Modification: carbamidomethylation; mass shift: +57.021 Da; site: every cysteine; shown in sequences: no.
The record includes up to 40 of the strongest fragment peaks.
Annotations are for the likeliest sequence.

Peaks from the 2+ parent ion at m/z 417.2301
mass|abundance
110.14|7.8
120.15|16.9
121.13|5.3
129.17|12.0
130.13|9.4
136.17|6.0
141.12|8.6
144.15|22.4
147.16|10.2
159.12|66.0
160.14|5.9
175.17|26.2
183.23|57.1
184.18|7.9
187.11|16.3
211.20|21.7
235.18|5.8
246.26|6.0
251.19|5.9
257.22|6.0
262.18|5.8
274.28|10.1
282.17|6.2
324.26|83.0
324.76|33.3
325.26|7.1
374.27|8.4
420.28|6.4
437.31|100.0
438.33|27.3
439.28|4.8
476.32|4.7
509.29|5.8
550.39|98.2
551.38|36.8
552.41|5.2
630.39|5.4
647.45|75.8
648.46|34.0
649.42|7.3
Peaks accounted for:
175.17 y1+ +R
274.28 y2+ +V
437.31 y3+ +Y
550.39 y4+ +L
647.45 y5+ +P
324.26 y5++
187.11 b2+ +DA
257.22 y2-NH3+
420.28 y3-NH3+
630.39 y5-NH3+
159.12 a2+
136.17 imm. Y
438.33 y3+ M+1
551.38 y4+ M+1
648.46 y5+ M+1
Top hit: DAPLYVR
ID confidence: 0.99
Elemental formula: C38H60N10O11
Calculated mass: 832.4443 Da
Precursor mass error: +1.6 ppm
Intensity explained: 67%
Bond coverage: 5 of 6
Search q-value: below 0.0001

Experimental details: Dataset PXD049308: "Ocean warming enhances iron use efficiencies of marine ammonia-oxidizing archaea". Origin (species): Nitrosopumilus maritimus SCM1. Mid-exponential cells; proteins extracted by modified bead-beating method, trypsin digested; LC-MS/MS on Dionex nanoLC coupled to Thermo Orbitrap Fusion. Proteolytic enzyme: trypsin. The mass spectrometer was Orbitrap Fusion. Fragment tolerance: 0.5 m/z.